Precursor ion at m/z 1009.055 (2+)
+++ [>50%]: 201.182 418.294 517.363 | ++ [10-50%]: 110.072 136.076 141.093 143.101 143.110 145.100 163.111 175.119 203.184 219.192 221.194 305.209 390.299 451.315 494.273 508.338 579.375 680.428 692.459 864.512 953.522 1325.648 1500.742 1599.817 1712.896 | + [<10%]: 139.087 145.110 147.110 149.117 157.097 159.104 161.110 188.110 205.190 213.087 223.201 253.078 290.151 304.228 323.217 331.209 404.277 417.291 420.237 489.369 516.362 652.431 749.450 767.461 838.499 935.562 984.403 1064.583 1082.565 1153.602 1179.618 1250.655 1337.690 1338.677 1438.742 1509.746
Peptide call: [+304.2054]-LVYSADEAGDIAGK[+304.2054]
Confidence: confident, 99%
Mods: an iTRAQ 8-plex tag on the N-terminus and an iTRAQ 8-plex tag on K14
Calculated mass: 2016.0989 Da
From protein: Succinate--CoA ligase [ADP-forming] subunit beta, mitochondrial (C7M84_000500, A0A3R7SY44)
Protein's organism: Penaeus vannamei
Marked peaks:
- 136.076: Imm-Y
- 305.209: intact tag
- 390.299: a1
- 418.294: b1
- 451.315: y1
- 489.369: a2
- 508.338: y2
- 517.363: b2
- 579.375: y3
- 652.431: a3
- 680.428: b3
- 692.459: y4
- 749.450: b4-H2O
- 767.461: b4
- 838.499: b5
- 864.512: y6
- 953.522: b6
- 1064.583: y8
- 1082.565: b7
- 1153.602: b8
- 1179.618: y9
- 1250.655: y10
- 1325.648: b10
- 1337.690: y11
- 1438.742: b11
- 1500.742: y12
- 1599.817: y13

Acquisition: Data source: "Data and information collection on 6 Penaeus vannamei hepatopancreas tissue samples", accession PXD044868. Sample species: Penaeus vannamei. The sample: material: hepatopancreas; treatment: white spot syndrome virus infection; time: 12 h post infection. Proteins were proteolysed with trypsin. The measurements were made on Q Exactive HF.